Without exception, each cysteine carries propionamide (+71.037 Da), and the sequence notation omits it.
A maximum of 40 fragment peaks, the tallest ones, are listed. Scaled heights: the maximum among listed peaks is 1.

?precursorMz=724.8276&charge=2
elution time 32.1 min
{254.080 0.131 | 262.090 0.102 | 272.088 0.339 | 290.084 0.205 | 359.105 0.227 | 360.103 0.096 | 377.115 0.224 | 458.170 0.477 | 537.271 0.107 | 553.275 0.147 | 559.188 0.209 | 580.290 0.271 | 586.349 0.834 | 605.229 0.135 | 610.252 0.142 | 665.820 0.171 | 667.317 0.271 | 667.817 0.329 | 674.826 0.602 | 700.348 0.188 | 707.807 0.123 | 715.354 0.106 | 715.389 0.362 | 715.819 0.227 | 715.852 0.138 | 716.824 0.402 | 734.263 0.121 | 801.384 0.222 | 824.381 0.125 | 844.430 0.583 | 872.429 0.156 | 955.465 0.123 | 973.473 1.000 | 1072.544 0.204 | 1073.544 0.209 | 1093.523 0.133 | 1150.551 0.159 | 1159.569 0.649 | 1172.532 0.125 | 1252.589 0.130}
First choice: DCSVEEEPWKR
Conf.: 99%
PTMs: only the fixed ones | Molecular formula: C61H93N17O22S | Mass error: +0.3 ppm | Backbone bonds with an ion: 7 of 10 | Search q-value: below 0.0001 | Measured neutral mass: 1447.641 Da | Peptide ends: one end was not made by the enzyme | Order not fixed by the main ion series: P8-R11
Peak annotations: {"y(4)": 586.349, "y(5)": 715.389, "y(6)": 844.430, "y(7)": 973.473, "y(8)": 1072.544, "y(9)": 1159.569, "y(9) 2+": 580.290, "y(10) 2+": 667.317, "b(2)": 290.084, "b(3)": 377.115, "b(5)": 605.229, "b(6)": 734.263, "y(7)-H2O": 955.465, "b(3)-H2O": 359.105, "b(4)-H2O": 458.170, "a(2)": 262.090, "prec-H2O 2+": 715.819, "y(10) 2+ 13C": 667.817, "y(8) 13C": 1073.544}

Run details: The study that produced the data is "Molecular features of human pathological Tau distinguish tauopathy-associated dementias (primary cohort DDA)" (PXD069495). The sample originates from Homo sapiens. The sample: material: cerebral cortex; clinical group: chronic traumatic encephalopathy; extract: sarkosyl-insoluble fraction. Proteolysis: trypsin. Measurements were performed with timsTOF Pro as the instrument.